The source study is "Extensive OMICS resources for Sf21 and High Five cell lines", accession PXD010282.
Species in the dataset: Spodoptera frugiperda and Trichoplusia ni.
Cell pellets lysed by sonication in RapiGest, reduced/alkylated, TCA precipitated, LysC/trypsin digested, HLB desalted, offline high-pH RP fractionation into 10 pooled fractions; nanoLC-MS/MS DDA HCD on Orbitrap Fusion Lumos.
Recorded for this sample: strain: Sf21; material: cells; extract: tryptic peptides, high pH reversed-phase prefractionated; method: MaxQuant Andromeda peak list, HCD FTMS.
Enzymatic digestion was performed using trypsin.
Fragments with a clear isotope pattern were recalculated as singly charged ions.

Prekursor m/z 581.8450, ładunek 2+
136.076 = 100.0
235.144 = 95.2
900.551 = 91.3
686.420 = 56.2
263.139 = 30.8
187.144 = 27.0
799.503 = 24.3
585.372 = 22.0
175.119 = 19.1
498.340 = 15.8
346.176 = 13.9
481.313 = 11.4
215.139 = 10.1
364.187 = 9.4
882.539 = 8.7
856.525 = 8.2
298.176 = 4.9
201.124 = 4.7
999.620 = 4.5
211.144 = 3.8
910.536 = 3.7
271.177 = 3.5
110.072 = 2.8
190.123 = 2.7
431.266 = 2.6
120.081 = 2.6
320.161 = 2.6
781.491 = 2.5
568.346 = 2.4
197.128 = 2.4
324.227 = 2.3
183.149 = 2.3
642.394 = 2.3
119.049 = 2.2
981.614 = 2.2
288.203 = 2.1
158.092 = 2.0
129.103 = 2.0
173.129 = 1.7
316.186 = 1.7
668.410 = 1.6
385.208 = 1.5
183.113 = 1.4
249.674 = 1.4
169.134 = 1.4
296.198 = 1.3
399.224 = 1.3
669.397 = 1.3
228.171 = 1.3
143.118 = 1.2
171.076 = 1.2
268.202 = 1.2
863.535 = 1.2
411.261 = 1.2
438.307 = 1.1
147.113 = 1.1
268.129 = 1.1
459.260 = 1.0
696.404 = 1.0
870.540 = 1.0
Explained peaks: 175.119 (y1+ +R), 288.203 (y2+ +L), 498.340 (y4+ +PL), 585.372 (y5+ +S), 686.420 (y6+ +T), 799.503 (y7+ +L), 900.551 (y8+ +T), 999.620 (y9+ +V), 263.139 (b2+ +YV), 364.187 (b3+ +T), 158.092 (y1-NH3+), 271.177 (y2-NH3+), 481.313 (y4-NH3+), 568.346 (y5-NH3+), 668.410 (y6-H2O+), 669.397 (y6-NH3+), 781.491 (y7-H2O+), 882.539 (y8-H2O+), 981.614 (y9-H2O+), 346.176 (b3-H2O+), 459.260 (b4-H2O+), 235.144 (a2+), 173.129 (VT-CO internal), 183.113 (VT-H2O internal), 183.149 (PL-CO internal), 187.144 (TL-CO internal), 197.128 (TL-H2O internal), 201.124 (VT internal), 211.144 (PL internal), 215.139 (TL internal), 298.176 (SPL internal), 316.186 (TLT internal), 324.227 (PLL internal), 399.224 (LTSP internal), 411.261 (SPLL internal), 136.076 (Y immonium)
Candidate: YVTLTSPLLR
Probability: 99%
Next best: n/a
PTMs: none; Calculated monoisotopic mass: 1161.6758 Da; Precursor mass error: -0.3 ppm; Explained intensity: 92%; Observed mass: 1161.675 Da